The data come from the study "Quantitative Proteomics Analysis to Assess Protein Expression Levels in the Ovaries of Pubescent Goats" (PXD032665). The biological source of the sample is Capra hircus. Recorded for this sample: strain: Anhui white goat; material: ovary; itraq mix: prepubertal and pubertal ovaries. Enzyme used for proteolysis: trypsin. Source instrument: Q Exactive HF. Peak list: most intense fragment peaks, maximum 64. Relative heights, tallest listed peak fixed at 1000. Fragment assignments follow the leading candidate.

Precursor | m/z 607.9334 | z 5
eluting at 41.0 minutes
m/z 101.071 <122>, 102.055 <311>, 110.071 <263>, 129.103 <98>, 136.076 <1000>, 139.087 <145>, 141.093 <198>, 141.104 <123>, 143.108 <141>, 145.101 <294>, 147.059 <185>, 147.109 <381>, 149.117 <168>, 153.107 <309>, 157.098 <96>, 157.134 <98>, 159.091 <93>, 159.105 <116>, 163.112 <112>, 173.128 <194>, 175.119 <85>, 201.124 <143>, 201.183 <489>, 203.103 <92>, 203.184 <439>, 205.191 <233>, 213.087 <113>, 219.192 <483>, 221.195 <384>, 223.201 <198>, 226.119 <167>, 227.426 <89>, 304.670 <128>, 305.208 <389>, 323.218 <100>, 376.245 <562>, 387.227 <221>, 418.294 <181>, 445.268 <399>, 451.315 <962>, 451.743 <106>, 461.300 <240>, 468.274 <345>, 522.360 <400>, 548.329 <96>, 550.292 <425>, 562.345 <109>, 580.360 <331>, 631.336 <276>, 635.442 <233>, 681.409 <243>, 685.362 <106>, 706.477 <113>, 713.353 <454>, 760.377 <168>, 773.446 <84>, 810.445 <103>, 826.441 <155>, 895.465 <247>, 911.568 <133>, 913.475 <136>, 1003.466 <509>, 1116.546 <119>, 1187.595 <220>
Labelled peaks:
| m/z | ion |
|---|---|
| 451.315 | y1 |
| 580.360 | y2 |
| 681.409 | y3 |
| 810.445 | y4 |
| 376.245 | b1 |
| 550.292 | b2 |
| 713.353 | b3 |
| 826.441 | b4 |
| 913.475 | b5 |
| 562.345 | y2-H2O |
| 895.465 | b5-H2O |
| 685.362 | a3 |
| 773.446 | int. PQK(itraq8)D |
| 101.071 | immonium Q |
| 102.055 | immonium E |
| 136.076 | immonium Y |
| 305.208 | intact tag |
Rank 1: (itraq8)-AC(pam)YLSINPQK(itraq8)DEALETEK(itraq8)
Certainty: 0.90
Mods: an iTRAQ 8-plex tag on the N-terminus, propionamide on C2, an iTRAQ 8-plex tag on K10 and an iTRAQ 8-plex tag on K18
Formula: C112[13C]21H219N32[15N]3O42S
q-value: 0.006
Observed mass: 3034.631 Da
Residues whose order the peaks leave open: I6-L14